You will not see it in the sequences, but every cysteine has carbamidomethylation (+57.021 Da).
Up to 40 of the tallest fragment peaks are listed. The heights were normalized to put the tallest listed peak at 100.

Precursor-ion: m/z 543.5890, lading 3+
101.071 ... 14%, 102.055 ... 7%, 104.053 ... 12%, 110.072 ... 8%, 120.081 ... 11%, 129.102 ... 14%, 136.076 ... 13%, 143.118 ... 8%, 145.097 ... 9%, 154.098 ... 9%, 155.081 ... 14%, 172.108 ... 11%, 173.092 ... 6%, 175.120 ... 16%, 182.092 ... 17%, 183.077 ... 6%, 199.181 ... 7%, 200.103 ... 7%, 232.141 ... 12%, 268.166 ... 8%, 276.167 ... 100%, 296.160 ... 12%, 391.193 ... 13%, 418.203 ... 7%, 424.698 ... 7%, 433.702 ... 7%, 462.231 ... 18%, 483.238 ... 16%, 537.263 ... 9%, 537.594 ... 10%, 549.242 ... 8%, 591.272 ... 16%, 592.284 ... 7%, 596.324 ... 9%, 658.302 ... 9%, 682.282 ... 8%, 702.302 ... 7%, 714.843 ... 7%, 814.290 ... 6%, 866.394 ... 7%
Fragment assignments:
* 175.120 = y1 +R
* 276.167 = y2 +T
* 391.193 = y3 +D
* 462.231 = y4 +A
* 591.272 = y5 +E
* 200.103 = b2 +QA
* 702.302 = y6-NH3
* 182.092 = b2-H2O
* 183.077 = b2-NH3
* 296.160 = b3-NH3
* 101.071 = a1
* 172.108 = a2
* 102.055 = imm(E)
* 104.053 = imm(M)
Best match: QAIMTILDQEADTR and an aluminium ion in place of three protons (+23.958 Da), position not fixed by the fragments
Estimated probability: 0.40
Also possible: n/a

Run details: The sample comes from Mus musculus. Sample details: genotype: wild type; material: kidney; extract: integral membrane fraction (carbonate-extracted); time: adult. Enzymatic digestion was performed using trypsin.